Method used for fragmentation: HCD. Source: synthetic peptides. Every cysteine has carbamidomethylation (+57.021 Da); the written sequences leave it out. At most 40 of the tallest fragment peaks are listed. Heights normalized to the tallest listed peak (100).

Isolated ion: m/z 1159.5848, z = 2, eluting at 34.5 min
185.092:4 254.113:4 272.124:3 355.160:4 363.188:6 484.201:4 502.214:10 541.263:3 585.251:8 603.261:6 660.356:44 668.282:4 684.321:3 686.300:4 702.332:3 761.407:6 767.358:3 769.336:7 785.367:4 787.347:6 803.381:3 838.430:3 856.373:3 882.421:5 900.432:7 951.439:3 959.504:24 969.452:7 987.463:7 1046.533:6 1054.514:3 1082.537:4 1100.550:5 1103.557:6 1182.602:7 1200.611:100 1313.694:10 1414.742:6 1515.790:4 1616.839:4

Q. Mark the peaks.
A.
185.09	internal SP
254.11	internal SPS-H2O
272.12	internal SPS
363.19	y3
502.21	internal PSSTE
541.26	internal PGSPTT
603.26	internal PSSTET
660.36	y6
684.32	b7-H2O
702.33	b7
761.41	y7
785.37	b8-H2O
803.38	b8
959.50	y9
987.46	b10-H2O
1046.53	y10
1100.55	b11-H2O
1103.56	y11
1182.60	y12-H2O
1200.61	y12
1313.69	y13
1414.74	y14
1515.79	y15
1616.84	y16

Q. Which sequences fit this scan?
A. LSPSSTETTTLPGSPTTPSLSEK 0.99

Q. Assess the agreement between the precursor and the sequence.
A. Calculated m/z: 1159.5841; error: +0.6 ppm.

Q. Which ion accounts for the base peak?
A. What appears at m/z 1200.611 is y12, namely the last 12 residues (PGSPTTPSLSEK), charge 1+.

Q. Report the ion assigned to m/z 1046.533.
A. m/z 1046.533 is labelled y10, which refers to the last 10 residues (SPTTPSLSEK), charge 1+.

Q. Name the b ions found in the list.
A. b7 and b8.